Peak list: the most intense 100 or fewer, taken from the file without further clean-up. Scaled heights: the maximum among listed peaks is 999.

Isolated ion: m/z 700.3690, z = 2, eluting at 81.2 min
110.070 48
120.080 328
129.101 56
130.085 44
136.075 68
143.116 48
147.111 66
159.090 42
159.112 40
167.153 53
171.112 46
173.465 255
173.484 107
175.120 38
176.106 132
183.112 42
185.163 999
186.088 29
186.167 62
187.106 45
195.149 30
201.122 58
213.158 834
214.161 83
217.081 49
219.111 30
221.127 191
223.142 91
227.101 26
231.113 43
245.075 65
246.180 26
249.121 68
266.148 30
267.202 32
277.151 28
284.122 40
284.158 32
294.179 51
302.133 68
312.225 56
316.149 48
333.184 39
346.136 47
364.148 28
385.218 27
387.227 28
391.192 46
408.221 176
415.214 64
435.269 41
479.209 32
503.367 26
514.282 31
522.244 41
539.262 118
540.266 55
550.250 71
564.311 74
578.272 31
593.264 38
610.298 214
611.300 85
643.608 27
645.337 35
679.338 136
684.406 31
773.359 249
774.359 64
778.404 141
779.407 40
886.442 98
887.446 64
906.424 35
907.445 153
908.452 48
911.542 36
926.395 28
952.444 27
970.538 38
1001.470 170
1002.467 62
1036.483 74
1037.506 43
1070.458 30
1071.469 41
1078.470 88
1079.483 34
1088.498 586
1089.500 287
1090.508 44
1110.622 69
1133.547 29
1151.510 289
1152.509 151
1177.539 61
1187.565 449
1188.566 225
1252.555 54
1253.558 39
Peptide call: VLVSDLYAMNFK, 99%
Modifications: none | Molecular formula: C65H102N14O18S | Backbone bonds with an ion: 10 of 11 | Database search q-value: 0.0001 | Measured neutral mass: 1398.723 Da
Matched peaks: 120.080 imm. F | 129.101 y1-H2O | 130.085 y1-NH3 | 136.075 imm. Y | 147.111 y1 | 159.112 internal VS-CO | 185.163 a2 | 186.167 a2 13C | 187.106 internal VS | 195.149 b2-H2O | 213.158 b2 | 214.161 b2 13C | 277.151 y2-NH3 | 284.122 internal VSD-H2O | 294.179 y2 | 302.133 internal VSD | 312.225 b3 | 316.149 internal SDL | 391.192 y3-NH3 | 408.221 y3 | 415.214 internal LVSD | 479.209 internal SDLY | 514.282 b5 | 539.262 y4 | 540.266 y4 13C | 610.298 y5 | 611.300 y5 13C | 773.359 y6 | 774.359 y6 13C | 886.442 y7 | 887.446 y7 13C | 1001.470 y8 | 1002.467 y8 13C | 1071.469 y9-NH3 | 1088.498 y9 | 1089.500 y9 13C | 1090.508 y9 13C2 | 1187.565 y10 | 1188.566 y10 13C

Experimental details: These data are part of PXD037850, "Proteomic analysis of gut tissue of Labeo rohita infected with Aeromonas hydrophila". The biological source of the sample is Labeo rohita. Experimental condition: material: intestine tissue; treatment: vehicle (PBS injection); time: 48 hours post infection. Protein cleavage by trypsin. Fragmentation by HCD; spectra measured on Orbitrap Fusion.